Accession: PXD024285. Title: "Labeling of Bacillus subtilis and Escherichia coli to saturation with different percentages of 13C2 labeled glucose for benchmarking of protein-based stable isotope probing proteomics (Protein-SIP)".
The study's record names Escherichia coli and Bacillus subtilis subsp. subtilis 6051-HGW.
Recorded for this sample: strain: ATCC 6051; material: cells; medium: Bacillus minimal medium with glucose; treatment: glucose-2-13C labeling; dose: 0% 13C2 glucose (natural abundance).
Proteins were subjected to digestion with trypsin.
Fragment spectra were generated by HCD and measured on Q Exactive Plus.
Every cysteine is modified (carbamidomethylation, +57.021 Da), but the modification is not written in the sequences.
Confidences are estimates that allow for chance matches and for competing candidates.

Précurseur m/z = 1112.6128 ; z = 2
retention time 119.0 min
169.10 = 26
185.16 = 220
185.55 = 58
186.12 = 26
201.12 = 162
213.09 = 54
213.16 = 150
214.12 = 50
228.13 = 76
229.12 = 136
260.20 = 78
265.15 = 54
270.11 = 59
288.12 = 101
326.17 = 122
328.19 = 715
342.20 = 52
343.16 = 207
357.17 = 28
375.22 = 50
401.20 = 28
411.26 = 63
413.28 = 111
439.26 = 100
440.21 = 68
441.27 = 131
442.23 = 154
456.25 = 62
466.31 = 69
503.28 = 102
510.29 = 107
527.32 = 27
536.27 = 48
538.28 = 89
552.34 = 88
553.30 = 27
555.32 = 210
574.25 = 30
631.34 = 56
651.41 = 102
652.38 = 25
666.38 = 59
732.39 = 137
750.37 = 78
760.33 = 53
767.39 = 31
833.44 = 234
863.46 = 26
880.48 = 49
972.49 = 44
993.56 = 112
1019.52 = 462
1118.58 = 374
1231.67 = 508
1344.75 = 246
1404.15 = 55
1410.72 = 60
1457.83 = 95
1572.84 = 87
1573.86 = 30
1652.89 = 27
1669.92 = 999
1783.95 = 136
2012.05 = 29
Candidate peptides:
  VIDLNPDLIIVWTTQGADIK (0.99)
Calculated mass: 2223.2151 Da | Mass error: -1.8 ppm | Share of listed intensity explained: 82% | Protein match: Iron(3+)-hydroxamate-binding protein FhuD (fhuD, P37580) | Position in protein: 111-130 | Organism: Bacillus subtilis | Observed mass: 2223.211 Da | Residues the ladder does not order: V1-I2, P6-D7, G16-A17, I19-K20
Annotation:
y2 260.20
y3 375.22
y5 503.28
y6 631.34
y7 732.39
y8 833.44
y9 1019.52
y10 1118.58
y11 1231.67
y12 1344.75
y13 1457.83
y15 1669.92
y16 1783.95
y18 2012.05
b2 213.16
b3 328.19
b4 441.27
b5 555.32
b7 767.39
b8 880.48
b9 993.56
y15-NH3 1652.89
b5-NH3 538.28
b7-NH3 750.37
b8-NH3 863.46
a2 185.16
a4 413.28
ID-CO internal 201.12
PD internal 213.09
LN internal 228.13
ID internal 229.12
PDL internal 326.17
IDL internal 342.20
DLN internal 343.16
GADI internal 357.17
PDLI internal 439.26
DLNP internal 440.21
IDLN internal 456.25
PDLIIV internal 651.41